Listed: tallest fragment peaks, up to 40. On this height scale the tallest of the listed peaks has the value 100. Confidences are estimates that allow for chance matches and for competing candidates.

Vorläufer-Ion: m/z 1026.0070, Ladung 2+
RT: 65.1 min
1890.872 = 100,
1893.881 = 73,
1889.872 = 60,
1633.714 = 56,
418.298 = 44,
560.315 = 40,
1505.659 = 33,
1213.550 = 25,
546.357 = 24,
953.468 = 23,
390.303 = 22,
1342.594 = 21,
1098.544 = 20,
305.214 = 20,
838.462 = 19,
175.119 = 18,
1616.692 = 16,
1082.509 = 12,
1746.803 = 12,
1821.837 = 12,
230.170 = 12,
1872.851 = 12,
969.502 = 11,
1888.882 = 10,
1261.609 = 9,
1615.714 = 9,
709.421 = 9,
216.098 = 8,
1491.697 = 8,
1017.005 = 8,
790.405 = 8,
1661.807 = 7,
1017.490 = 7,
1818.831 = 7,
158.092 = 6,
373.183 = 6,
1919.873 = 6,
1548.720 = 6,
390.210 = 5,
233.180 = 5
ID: (tmtpro)-IQYEMEYTEGISQR - secure
Modifications: a TMTpro tag on the N-terminus
Chemical formula: C83[13C]7H140N20[15N]2O30S
Calculated mass: 2050.0002 Da
Matched intensity: 62%
Backbone bonds with an ion: 11 of 13
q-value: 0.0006
Protein: Mitochondrial fission factor (Mff, Q6PCP5)
Observed mass: 2049.999 Da
Fragment matches:
158.092: y1-17
175.119: y1
216.098: internal-SQ
305.214: cleaved tag
373.183: y3-17
390.210: y3
390.303: a1
418.298: b1
546.357: b2
560.315: y5
709.421: b3
790.405: y7
838.462: b4
953.468: y8
969.502: b5
1017.005: prec-18(2+)
1017.490: prec-17(2+)
1082.509: y9
1098.544: b6
1213.550: y10
1261.609: b7
1342.594: y11
1491.697: b9
1505.659: y12
1548.720: b10
1615.714: y13-18
1616.692: y13-17
1633.714: y13
1661.807: b11

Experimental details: This sample is of Mus musculus origin. Proteolysis was carried out with trypsin. Fragmentation method: HCD.